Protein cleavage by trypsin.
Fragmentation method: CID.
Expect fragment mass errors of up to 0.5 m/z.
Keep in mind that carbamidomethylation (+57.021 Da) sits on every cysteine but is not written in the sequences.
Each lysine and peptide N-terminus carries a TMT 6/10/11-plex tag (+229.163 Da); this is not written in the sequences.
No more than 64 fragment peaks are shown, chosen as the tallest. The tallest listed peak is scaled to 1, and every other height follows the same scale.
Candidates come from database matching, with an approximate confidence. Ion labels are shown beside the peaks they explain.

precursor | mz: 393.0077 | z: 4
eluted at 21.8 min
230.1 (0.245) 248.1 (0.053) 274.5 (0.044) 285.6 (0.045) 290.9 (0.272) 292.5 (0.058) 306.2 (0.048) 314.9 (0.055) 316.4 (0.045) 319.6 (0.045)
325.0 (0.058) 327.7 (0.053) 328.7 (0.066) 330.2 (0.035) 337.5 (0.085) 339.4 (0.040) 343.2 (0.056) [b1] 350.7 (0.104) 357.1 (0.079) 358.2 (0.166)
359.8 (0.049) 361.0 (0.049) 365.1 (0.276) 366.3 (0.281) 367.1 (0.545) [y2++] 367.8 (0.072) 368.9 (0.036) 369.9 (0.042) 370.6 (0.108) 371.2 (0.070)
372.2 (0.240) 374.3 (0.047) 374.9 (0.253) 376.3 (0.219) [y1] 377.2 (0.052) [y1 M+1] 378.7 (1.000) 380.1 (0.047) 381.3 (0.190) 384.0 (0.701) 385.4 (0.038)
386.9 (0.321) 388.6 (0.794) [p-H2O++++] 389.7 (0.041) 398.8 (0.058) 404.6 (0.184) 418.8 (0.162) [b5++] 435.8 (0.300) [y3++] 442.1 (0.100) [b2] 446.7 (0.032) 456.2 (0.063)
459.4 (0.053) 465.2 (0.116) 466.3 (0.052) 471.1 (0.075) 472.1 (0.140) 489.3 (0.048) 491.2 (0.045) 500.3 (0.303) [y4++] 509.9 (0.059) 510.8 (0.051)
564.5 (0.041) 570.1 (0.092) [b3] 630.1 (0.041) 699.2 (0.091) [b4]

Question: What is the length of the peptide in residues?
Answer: Residue count: 7.

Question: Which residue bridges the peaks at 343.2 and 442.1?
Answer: The step is 98.9; valine (V) has residue mass 99.1 and matches it.

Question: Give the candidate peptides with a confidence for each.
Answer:
#1 LVQEHKK 99%